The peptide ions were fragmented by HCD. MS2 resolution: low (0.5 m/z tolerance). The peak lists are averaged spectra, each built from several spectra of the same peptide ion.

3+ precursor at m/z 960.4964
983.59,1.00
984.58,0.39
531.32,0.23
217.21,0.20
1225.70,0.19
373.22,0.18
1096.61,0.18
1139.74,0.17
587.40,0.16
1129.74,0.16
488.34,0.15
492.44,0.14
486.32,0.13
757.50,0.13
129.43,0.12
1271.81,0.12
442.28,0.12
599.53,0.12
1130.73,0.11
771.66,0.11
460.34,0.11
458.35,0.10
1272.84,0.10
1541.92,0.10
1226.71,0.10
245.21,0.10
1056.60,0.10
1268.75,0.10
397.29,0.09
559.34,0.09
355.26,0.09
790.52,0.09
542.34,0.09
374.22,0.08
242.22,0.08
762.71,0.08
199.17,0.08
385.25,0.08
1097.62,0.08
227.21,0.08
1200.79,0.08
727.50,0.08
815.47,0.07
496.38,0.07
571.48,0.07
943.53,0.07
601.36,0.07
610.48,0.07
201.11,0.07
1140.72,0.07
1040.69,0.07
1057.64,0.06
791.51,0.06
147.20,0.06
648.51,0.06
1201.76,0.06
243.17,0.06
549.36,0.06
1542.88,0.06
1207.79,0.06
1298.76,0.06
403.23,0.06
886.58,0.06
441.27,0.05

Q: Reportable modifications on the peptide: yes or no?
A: No, there is none to report.

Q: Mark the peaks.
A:
147.20  y1 +K
397.29  y3 +SY
199.17  y3^2
496.38  y4 +V
610.48  y5 +N
757.50  y6 +F
886.58  y7 +E
983.59  y8 +P
492.44  y8^2
1096.61  y9 +I
1225.70  y10 +E
245.21  b2 +ML
373.22  b4 +AG
486.32  b5 +L
599.53  b6 +L
727.50  b7 +K
1040.69  b10 +PDT
1139.74  b11 +V
1268.75  b12 +E
1541.92  b15 +GTD
771.66  b15^2
1207.79  y10-H2O
227.21  b2-H2O
355.26  b4-H2O
762.71  b15-H2O^2
217.21  a2
458.35  a5
571.48  a6
984.58  y8 M+1
1097.62  y9 M+1
1140.72  b11 M+1
1226.71  y10 M+1
1542.88  b15 M+1

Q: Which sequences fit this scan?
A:
* MLAGLLKPDTVEGTDIEIPEFNVSYK [near certain, 99%]

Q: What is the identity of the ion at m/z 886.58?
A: What appears at m/z 886.58 is y7, namely the last 7 residues (EFNVSYK), charge 1+.

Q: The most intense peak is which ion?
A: The ion y8 accounts for m/z 983.59: the last 8 residues (PEFNVSYK), charge 1+.

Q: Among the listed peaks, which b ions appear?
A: b2, b4, b5, b6, b7, b10, b11, b12 and b15.